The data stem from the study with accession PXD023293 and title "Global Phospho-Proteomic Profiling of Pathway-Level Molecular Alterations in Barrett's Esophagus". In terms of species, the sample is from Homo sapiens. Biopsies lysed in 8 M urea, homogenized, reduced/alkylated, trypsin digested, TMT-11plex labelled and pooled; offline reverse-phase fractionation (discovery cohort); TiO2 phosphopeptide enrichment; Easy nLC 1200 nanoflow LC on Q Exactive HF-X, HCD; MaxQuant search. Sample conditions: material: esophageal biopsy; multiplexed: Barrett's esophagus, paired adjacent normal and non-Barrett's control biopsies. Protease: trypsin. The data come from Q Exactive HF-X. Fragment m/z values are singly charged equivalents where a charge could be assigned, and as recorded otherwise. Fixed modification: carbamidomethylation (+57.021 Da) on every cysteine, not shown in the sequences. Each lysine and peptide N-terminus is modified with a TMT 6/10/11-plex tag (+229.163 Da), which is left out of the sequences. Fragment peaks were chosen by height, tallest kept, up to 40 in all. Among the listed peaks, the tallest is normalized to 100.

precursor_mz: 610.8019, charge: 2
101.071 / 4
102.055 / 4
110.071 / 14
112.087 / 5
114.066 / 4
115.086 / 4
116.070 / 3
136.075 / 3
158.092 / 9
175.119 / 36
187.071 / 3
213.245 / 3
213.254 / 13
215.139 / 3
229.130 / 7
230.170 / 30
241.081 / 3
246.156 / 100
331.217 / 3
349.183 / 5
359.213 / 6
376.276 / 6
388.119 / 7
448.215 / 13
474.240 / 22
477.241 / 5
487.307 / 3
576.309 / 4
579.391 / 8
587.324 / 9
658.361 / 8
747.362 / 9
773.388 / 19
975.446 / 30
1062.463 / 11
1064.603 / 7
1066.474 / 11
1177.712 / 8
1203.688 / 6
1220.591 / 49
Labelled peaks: E immonium (102.055), R-17 immonium (112.087), y1-17 (158.092), y1 (175.119), int AD (187.071), y2-17 (229.130), whole tag (230.170), y2 (246.156), a1 (331.217), b1 (359.213), y4 (448.215), b2 (474.240), b3 (587.324), b4 (658.361), y7 (747.362), b5 (773.388), b7 (975.446), prec (1220.591)
Peptide call: EDLADSDAR
Confidence in the match: 99%
Precursor error: +0.7 ppm
Bond coverage: 7 of 8
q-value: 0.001
Protein match: Annexin A1 (ANXA1, P04083)
Residues: 196-204
Measured neutral mass: 1219.589 Da